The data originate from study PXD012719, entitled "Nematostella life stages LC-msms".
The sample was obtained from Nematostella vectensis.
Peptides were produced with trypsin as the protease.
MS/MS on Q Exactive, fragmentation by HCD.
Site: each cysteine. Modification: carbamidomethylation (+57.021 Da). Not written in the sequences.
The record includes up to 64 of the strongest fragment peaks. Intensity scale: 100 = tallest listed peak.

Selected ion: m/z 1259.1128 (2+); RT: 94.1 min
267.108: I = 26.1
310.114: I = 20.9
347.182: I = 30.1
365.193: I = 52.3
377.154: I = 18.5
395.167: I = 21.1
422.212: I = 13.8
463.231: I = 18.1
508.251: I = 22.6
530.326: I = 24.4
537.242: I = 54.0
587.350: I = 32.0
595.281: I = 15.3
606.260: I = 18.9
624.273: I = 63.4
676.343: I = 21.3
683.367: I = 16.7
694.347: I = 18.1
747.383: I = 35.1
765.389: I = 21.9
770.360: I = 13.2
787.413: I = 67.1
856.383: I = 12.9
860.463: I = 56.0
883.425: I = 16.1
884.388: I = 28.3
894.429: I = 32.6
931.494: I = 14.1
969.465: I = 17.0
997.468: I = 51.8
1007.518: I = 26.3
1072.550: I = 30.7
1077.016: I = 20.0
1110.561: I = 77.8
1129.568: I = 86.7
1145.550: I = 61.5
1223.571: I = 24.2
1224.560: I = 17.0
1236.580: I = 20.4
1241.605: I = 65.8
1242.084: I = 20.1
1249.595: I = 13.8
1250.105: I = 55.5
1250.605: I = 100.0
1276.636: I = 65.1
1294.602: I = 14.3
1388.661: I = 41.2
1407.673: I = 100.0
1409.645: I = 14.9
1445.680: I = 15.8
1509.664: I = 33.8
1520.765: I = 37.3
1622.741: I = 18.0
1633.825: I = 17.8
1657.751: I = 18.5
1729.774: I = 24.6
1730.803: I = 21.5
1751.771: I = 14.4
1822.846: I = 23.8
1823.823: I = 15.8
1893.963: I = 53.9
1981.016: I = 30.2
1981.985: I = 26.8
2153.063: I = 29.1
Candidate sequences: {"NLHGDSPYLIMFGPDICGPGTKK": "high"}
Modified residues: only the fixed ones
Matched intensity: 68%
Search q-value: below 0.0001
Protein's organism: Nematostella vectensis
Explained peaks:
parent-NH3^2+: 1250.61
y13: 1407.67
y11: 1129.57
b10: 1110.56
b11: 1241.61
y12: 1276.64
b6: 624.27
y21^2+: 1145.55
y8: 860.46
parent-H2O^2+: 1250.11
b5: 537.24
y17: 1893.96
b3: 365.19
b9: 997.47
b12: 1388.66
y14: 1520.77
y7: 747.38
y6: 587.35
y10: 1072.55
y18: 1981.02
b3-H2O: 347.18
y20: 2153.06
b8: 884.39
y5: 530.33
b11-H2O: 1223.57
internal-HGD: 310.11
y20^2+: 1077.02
b6-H2O: 606.26
b15: 1657.75
y15: 1633.83
b11-NH3: 1224.56
b13: 1445.68
b4: 422.21